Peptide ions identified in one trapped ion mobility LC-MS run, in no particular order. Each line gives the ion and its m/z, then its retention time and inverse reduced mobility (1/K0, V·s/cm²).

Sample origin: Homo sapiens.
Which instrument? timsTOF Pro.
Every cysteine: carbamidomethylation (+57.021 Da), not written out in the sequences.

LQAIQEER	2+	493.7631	28.6	0.840
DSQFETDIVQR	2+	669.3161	47.4	0.951
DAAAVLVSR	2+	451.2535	37.7	0.810
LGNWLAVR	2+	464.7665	54.9	0.797
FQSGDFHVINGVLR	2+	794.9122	60.8	1.050
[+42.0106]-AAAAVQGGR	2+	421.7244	27.1	0.788
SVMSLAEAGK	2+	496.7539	39.2	0.822
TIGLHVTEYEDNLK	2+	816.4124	51.6	1.072
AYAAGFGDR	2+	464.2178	28.7	0.806
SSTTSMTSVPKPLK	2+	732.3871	34.7	1.018
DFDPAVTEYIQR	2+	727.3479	65.5	1.017
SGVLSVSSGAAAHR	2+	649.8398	27.8	0.983
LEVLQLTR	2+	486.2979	55.1	0.840
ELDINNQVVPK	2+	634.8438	47.5	0.910
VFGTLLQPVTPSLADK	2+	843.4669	77.5	1.087
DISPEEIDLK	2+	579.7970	55.4	0.887
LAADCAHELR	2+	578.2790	23.9	0.887
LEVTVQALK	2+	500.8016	48.9	0.838
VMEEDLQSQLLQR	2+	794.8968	58.9	1.050
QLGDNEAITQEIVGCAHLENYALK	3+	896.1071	77.9	0.982
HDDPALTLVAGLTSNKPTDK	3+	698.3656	63.5	0.990
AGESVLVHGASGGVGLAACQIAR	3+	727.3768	56.1	1.042
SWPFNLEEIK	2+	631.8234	79.5	0.937
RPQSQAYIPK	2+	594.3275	20.7	0.945
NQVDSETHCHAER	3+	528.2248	7.1	0.779
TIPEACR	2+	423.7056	19.0	0.767
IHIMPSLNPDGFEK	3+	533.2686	61.3	0.796
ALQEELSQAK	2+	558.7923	32.4	0.889
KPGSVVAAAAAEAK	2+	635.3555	28.4	0.930
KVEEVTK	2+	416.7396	9.0	0.763
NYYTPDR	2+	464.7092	23.2	0.785
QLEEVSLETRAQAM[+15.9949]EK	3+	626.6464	59.1	0.877
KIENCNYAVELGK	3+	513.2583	37.5	0.809
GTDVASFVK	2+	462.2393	40.9	0.795
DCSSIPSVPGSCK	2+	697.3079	40.6	0.957
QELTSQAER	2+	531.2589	17.7	0.863
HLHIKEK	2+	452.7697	37.2	0.843
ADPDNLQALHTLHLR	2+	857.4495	52.4	1.175
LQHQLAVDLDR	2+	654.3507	38.5	0.958
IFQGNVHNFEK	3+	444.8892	33.3	0.780
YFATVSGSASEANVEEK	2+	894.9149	42.9	1.069
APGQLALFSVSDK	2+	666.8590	64.6	0.975
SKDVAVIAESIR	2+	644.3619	42.5	0.946
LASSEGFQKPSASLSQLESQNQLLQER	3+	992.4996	65.9	1.035
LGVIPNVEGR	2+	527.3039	50.3	0.849
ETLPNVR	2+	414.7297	29.9	0.770
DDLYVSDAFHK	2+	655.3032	47.2	0.956
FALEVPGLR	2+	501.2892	71.5	0.825
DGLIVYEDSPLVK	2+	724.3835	72.1	1.002
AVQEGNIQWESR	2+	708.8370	39.1	0.961